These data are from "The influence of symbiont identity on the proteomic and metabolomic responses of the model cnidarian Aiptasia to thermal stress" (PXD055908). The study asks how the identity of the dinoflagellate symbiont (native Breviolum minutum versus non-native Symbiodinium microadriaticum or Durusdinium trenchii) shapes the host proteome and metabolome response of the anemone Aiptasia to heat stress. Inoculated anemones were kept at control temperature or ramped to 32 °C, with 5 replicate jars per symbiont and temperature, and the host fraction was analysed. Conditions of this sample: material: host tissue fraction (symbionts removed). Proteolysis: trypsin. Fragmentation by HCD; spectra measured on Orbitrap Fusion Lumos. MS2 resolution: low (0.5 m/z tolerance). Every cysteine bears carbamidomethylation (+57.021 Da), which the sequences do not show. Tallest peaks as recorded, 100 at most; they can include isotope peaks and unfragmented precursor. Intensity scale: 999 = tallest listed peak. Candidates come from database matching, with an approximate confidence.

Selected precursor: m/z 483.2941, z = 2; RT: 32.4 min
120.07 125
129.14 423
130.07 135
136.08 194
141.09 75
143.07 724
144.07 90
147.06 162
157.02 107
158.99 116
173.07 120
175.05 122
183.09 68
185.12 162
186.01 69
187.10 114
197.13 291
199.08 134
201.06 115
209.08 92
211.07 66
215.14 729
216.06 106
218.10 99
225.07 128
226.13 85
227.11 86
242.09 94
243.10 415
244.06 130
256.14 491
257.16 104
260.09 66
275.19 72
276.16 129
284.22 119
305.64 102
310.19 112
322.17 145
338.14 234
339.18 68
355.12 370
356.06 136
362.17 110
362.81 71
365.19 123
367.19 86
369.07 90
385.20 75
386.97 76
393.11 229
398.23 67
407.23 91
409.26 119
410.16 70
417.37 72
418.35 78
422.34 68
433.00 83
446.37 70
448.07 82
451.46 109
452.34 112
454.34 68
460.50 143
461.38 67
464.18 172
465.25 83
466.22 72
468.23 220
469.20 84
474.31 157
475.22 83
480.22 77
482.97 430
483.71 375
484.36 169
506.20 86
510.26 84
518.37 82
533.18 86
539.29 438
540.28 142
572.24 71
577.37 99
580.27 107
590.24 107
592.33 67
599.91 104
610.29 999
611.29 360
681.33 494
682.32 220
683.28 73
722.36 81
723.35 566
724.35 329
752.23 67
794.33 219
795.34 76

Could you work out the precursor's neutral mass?
Multiplying (m/z − 1.00728) by 2 gives a neutral mass of 964.574 Da.

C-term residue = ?
K, that is, lysine.

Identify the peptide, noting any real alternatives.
{"ELIAAIHAK": "confident"}

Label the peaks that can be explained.
y_1+ +K at 147.06; y_2+ +A at 218.10; y_3+ +H at 355.12; y_4+ +I at 468.23; y_5+ +A at 539.29; y_6+ +A at 610.29; y_6++ at 305.64; y_7+ +I at 723.35; y_7++ at 362.17; b_2+ +EL at 243.10; y_1-H2O+ at 129.14; y_2-NH3+ at 201.06; y_6-H2O+ at 592.33; b_2-H2O+ at 225.07; b_5-H2O+ at 480.22; a_2+ at 215.14; b_3-H2O+ or y_3-NH3+ at 338.14; precursor-H2O++ at 474.31; y_4+ 13C at 469.20; y_5+ 13C at 540.28; y_7+ 13C at 724.35

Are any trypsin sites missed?
No missed cleavages.

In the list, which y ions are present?
y1, y2, y3, y4, y5, y6 and y7.

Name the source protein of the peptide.
Aminotransferase class V domain-containing protein (A0A913Y9N0), residues 228 to 236.

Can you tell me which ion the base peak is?
The identity of the m/z 610.29 peak is y_6+: the last 6 residues (AAIHAK), charge 1+.